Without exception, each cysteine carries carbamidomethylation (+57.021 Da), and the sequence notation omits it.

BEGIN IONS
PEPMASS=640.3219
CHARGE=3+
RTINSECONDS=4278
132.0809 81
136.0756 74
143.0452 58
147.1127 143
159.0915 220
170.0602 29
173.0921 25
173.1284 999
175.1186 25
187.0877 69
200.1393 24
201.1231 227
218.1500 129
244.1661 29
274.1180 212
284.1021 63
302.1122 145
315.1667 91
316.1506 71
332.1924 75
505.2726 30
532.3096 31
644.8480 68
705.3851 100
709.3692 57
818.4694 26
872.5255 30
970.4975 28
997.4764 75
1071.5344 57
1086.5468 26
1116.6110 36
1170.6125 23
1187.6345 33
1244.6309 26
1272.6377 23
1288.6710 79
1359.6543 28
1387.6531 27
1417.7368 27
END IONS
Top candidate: SLDWETAEDRLASLNAK
Match confidence: firm, 99%
Other contenders: n/a
Modifications: none; Elemental formula: C82H131N23O30; Explained intensity: 77%; Measured neutral mass: 1917.944 Da; Residues the ladder does not order: S1-L2, E8-D9, R10-A12, S13-L14
Annotation:
a2 173.1284
b2 201.1231
W immonium 159.0915
internal DW-28 274.1180
internal DW 302.1122
y1 147.1127
y2 218.1500
y3-17 315.1667
y12 1288.6710
y3 332.1924
b3 316.1506
y12(2+) 644.8480
y13(2+) 709.3692
y10 1116.6110
y11 1187.6345
y5 532.3096
y8 872.5255
a12 1359.6543
b12 1387.6531
y13 1417.7368
internal TA 173.0921
y2-18 200.1393
y11-17 1170.6125

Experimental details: The origin of the sample is Hyphomicrobium sp. MC8b. Differential label-free shotgun proteomics of the unsequenced dichloromethane-degrading bacterium Hyphomicrobium sp. MC8b grown with dichloromethane or methanol as sole carbon source (five biological replicates each in the study), searched against a pan-proteome database of 13 Hyphomicrobium genomes. The aim was to identify proteins needed for dichloromethane degradation, notably the DcmA dehalogenase. Sample details: strain: MC8b; material: cells; medium: mineral minimal medium; time: exponential phase; genome: PRJEB40967. The digest was prepared with trypsin. Tandem mass spectra were obtained on Q Exactive HF.